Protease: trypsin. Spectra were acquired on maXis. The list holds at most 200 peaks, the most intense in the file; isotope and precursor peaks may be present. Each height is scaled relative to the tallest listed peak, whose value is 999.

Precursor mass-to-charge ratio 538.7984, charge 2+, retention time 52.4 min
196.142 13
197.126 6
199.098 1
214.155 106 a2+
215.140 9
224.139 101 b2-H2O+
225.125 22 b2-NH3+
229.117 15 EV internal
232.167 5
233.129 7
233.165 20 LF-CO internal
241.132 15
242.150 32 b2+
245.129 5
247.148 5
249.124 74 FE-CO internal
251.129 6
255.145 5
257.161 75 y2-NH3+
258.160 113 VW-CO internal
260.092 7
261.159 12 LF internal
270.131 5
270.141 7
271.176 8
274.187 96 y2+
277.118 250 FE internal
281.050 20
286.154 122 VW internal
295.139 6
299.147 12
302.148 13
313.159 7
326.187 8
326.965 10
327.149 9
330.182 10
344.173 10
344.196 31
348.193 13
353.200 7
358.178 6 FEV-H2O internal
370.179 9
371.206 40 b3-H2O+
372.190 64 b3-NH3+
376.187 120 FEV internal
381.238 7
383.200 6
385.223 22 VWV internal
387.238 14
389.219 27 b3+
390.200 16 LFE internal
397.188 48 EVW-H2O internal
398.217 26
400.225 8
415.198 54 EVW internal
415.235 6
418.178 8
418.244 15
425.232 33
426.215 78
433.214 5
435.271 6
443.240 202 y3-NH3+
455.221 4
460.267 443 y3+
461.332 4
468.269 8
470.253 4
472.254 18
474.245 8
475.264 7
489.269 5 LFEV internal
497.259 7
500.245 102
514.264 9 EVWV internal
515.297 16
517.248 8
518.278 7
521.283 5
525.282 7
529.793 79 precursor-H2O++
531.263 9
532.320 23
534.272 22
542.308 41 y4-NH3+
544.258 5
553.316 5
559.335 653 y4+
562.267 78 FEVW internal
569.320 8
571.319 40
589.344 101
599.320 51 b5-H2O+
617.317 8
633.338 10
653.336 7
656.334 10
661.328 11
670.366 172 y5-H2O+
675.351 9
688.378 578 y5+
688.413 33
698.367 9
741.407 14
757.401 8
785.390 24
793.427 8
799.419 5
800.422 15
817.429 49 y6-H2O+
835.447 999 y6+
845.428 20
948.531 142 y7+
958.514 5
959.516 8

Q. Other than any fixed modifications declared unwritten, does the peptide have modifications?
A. No reportable modification.

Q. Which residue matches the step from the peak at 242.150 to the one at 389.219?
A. The step is 147.069; phenylalanine (F) has residue mass 147.068 and matches it.

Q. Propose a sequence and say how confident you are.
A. QLFEVWVR (near certain, 99%)